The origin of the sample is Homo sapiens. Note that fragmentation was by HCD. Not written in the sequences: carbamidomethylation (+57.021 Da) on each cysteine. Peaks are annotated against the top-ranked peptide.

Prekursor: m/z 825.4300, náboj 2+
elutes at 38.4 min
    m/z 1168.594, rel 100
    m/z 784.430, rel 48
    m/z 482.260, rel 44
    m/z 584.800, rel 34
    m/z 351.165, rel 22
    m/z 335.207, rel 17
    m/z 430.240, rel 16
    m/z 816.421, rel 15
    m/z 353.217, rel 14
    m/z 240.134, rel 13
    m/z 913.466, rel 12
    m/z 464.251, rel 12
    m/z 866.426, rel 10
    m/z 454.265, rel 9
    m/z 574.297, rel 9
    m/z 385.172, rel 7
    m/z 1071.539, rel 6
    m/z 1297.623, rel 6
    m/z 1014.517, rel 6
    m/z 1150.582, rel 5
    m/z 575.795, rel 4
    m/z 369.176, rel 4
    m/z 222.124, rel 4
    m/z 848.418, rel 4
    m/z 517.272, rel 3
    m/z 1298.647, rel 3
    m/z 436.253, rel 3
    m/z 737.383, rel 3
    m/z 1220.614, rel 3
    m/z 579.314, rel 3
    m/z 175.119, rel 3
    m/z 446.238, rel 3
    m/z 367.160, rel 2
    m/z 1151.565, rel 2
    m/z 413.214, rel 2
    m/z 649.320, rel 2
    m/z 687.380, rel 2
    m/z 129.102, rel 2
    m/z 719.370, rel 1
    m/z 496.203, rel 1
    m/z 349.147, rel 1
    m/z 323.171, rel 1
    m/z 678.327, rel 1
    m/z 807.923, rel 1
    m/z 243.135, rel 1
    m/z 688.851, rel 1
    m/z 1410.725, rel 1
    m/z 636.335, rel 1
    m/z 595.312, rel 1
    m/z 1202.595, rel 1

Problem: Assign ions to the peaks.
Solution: 175.119 is y_1; 430.240 is y_4; 517.272 is y_5; 574.297 is y_6; 687.380 is y_7; 784.430 is y_8; 913.466 is y_9; 1014.517 is y_10; 1071.539 is y_11; 1168.594 is y_12; 584.800 is y_12^2+; 1297.623 is y_13; 649.320 is y_13^2+; 1410.725 is y_14; 240.134 is b_2; 353.217 is b_3; 482.260 is b_4; 579.314 is b_5; 636.335 is b_6; 737.383 is b_7; 866.426 is b_8; 1220.614 is b_12; 413.214 is y_4-NH3; 1150.582 is y_12-H2O; 1151.565 is y_12-NH3; 575.795 is y_12-H2O^2+; 222.124 is b_2-H2O; 335.207 is b_3-H2O; 464.251 is b_4-H2O; 719.370 is b_7-H2O; 848.418 is b_8-H2O; 1202.595 is b_12-H2O; 454.265 is a_4; 816.421 is precursor-H2O^2+; 243.135 is LE internal; 385.172 is EPGT internal; 595.312 is PGTEPL internal

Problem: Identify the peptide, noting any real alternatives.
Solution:
  [Gln->pyro-Glu]-QKLEPGTEPLGSPGTR | 99%

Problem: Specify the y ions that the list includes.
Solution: y1, y4, y5, y6, y7, y8, y9, y10, y11, y12, y13 and y14.

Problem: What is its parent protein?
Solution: Collagen alpha-1(XX) chain (COL20A1, Q9P218), residues 1226 to 1241.

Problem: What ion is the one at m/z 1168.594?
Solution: The ion observed at m/z 1168.594 is y_12. It represents the last 12 residues (PGTEPLGSPGTR), charge 1+.